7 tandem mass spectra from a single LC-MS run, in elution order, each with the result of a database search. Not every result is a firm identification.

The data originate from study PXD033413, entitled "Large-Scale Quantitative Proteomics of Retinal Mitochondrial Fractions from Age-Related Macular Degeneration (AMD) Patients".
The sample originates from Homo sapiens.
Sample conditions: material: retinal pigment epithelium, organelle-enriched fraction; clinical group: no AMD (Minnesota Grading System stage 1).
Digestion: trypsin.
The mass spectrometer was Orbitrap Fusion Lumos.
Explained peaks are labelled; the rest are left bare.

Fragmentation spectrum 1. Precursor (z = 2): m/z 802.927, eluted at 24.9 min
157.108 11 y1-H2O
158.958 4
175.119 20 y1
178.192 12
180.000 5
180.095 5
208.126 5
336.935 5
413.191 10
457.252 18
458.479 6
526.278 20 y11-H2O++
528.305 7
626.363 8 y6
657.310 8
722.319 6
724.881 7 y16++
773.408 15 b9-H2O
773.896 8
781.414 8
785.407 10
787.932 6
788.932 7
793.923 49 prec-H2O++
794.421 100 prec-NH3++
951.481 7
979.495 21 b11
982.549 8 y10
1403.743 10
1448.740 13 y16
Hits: {"RPAGPGSPATSPPASVR": 0.90}
Theoretical neutral mass: 1603.8431 Da
Protein: G-protein coupled receptor 143 (GPR143, P51810)

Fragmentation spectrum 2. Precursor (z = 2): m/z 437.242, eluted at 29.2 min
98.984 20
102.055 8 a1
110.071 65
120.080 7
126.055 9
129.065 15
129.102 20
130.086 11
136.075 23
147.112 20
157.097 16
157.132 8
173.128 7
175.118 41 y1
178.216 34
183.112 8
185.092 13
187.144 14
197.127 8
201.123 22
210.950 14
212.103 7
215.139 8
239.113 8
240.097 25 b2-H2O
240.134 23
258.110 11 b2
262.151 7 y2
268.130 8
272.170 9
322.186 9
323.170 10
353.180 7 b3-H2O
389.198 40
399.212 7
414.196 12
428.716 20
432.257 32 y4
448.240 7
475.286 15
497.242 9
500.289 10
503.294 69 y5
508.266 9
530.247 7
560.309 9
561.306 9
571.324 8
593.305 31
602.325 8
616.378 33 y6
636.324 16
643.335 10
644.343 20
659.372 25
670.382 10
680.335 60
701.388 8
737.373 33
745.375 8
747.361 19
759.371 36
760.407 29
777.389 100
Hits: {"EQIAGLSR": 0.80, "other": 0.20}

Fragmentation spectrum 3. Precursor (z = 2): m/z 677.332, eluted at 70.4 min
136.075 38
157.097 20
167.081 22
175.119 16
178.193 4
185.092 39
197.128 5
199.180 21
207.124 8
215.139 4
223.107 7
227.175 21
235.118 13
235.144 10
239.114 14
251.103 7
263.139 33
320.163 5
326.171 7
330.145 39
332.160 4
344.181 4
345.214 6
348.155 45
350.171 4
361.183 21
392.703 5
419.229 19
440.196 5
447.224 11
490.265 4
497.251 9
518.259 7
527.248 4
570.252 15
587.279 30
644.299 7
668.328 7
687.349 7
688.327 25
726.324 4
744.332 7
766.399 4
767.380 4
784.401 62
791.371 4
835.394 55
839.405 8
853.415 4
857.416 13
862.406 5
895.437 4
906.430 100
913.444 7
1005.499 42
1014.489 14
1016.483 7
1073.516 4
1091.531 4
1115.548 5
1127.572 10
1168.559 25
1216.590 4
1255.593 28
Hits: unidentified

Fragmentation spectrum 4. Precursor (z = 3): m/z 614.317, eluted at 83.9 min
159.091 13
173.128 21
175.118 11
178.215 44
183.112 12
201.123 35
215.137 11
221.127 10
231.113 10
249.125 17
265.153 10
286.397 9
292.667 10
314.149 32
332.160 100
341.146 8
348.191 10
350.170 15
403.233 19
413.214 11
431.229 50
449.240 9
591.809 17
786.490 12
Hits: not identified

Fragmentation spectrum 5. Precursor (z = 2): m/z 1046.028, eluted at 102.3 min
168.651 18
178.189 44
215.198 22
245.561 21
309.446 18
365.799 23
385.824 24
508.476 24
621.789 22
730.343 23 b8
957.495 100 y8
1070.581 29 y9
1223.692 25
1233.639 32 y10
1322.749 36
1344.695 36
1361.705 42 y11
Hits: {"VAASC[Carbamidomethyl]GAIQYIPTELDQVR": 0.60, "other": 0.40}

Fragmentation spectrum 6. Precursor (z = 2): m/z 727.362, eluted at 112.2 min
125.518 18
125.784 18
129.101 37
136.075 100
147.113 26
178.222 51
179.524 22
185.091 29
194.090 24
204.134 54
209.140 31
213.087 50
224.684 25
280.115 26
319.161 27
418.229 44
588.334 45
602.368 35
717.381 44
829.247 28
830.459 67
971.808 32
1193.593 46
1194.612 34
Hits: unidentified

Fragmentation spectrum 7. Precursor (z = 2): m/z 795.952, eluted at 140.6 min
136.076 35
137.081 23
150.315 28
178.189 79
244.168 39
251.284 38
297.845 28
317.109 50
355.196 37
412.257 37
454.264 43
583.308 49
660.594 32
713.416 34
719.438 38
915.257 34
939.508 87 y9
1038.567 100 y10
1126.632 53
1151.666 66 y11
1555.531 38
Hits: {"APTGLLVAGASFLAFR": 0.60, "other": 0.40}